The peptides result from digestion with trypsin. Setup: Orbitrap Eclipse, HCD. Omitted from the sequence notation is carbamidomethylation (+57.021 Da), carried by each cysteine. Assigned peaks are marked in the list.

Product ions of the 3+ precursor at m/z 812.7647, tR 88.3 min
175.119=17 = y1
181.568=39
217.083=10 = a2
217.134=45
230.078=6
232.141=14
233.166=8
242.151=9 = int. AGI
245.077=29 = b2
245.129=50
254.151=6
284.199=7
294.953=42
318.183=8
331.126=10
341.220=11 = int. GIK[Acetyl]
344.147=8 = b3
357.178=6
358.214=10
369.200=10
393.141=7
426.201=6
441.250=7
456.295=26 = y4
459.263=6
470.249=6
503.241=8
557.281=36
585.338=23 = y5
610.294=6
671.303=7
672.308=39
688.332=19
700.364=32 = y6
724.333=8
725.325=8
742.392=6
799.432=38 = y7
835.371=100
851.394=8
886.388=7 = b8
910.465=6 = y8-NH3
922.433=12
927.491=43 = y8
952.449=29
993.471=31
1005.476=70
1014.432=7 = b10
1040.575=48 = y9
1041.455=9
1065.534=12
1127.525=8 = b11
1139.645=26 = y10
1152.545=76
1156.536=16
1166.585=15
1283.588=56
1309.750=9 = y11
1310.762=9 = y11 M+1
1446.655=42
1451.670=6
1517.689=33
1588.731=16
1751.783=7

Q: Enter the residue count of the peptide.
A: Length: 22 residues.

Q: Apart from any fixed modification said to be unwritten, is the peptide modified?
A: Affirmative: acetylation on K12.

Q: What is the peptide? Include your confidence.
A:
#1 DEVNDLEAAGIK[Acetyl]VIQVDEPALR | secure

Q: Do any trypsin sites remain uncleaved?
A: None were missed.

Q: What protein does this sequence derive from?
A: 5-methyltetrahydropteroyltriglutamate--homocysteine methyltransferase (MET6, P05694), residues 596 to 617.

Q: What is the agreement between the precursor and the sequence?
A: Since the calculated m/z is 812.7587, the error works out to +7.3 ppm.